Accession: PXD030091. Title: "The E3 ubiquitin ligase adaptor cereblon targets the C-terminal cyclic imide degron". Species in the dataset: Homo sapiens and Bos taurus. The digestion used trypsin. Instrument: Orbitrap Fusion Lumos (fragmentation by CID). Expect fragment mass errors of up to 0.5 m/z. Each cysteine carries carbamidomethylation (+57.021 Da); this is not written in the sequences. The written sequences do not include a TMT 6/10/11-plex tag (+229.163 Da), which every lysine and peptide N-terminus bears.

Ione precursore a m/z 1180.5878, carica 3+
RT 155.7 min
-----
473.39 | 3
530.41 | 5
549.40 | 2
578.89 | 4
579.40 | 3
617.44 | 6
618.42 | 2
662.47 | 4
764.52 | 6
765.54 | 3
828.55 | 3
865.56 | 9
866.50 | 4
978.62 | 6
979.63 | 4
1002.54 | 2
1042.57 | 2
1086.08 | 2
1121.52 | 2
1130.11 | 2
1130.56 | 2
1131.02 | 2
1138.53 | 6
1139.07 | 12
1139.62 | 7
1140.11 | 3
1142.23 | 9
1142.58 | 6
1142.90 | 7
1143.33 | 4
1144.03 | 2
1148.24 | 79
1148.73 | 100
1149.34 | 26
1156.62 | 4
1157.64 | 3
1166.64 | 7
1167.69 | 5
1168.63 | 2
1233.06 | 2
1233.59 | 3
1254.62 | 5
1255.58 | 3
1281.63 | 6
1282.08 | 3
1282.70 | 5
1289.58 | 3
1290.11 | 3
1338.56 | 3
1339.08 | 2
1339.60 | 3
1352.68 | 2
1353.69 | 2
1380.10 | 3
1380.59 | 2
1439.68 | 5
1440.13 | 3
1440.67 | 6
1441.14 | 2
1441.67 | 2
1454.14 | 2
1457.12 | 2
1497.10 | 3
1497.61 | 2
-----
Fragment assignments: nothing assigned
Top candidate: none found